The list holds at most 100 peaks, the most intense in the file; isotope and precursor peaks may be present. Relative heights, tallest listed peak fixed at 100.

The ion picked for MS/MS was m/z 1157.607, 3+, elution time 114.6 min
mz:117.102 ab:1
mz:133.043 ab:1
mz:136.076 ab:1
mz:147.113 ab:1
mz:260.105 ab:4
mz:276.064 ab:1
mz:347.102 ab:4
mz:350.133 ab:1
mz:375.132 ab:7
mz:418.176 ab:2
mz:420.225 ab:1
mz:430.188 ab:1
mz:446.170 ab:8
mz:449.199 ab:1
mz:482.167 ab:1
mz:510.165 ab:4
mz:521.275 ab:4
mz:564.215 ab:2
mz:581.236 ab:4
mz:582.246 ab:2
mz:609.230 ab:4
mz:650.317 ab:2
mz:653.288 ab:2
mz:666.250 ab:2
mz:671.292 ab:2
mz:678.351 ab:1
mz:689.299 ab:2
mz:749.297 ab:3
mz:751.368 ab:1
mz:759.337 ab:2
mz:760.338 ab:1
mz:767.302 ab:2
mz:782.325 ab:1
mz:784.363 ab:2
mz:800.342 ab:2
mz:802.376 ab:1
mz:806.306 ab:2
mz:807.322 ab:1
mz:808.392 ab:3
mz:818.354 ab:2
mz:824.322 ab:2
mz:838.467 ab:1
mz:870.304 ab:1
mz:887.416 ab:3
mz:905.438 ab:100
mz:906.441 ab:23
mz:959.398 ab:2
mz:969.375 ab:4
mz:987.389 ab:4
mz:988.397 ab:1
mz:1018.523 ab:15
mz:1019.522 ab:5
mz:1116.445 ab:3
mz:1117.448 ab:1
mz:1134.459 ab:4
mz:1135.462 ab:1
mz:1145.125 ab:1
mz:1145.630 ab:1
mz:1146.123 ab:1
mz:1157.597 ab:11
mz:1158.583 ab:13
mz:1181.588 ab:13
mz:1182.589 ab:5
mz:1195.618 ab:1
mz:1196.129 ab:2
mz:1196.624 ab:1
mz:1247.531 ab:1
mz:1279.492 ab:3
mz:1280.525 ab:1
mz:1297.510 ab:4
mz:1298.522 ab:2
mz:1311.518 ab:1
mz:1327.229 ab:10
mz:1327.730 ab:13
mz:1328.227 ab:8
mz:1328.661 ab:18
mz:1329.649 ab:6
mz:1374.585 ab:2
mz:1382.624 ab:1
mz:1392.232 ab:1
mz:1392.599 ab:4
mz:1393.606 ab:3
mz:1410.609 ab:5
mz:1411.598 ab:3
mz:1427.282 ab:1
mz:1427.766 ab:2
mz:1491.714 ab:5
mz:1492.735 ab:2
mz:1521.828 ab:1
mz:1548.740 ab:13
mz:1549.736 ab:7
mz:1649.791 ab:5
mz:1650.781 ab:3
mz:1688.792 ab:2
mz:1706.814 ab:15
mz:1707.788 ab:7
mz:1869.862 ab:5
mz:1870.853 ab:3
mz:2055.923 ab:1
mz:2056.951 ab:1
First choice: AAESASTAEPPGIPIGTFVLRPSVTQSLNTETTK
Reliability: 0.60
Annotated peaks:
m/z 147.113: y_1
m/z 430.188: b_5
m/z 671.292: b_8-H2O
m/z 689.299: b_8
m/z 800.342: b_9-H2O
m/z 818.354: b_9
m/z 1145.125: y_21++
m/z 1145.630: y_21++ iso1
m/z 1146.123: y_21++ iso2
m/z 1157.597: precursor+++
m/z 1327.229: y_25++
m/z 1327.730: y_25++ iso1
m/z 1328.227: y_25++ iso2
m/z 1427.282: y_27++
Apparently also in the isolation window: VC(cam)DAYGTGYFYIPGTETC(cam)LK (2+, m/z 1158.02): b_2 260.105, b_3 375.132, y_3 420.225, b_4 446.170, y_4 521.275, b_5 609.230, y_5 650.317, b_6 666.250, y_6 751.368, b_7 767.302, y_7 808.392, b_8 824.322, y_8 905.438, b_9 987.389, y_9 1018.523, b_10 1134.459, y_10 1181.588, b_11 1297.510, y_11 1328.661, b_12 1410.609, y_12 1491.714, y_13 1548.740, y_14 1649.791, y_15 1706.814, y_16 1869.862, y_18 2055.923

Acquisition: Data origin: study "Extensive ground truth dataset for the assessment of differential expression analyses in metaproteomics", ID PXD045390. Proteolysis was carried out with trypsin. MS2 spectra: HCD, acquired on Orbitrap Exploris 480.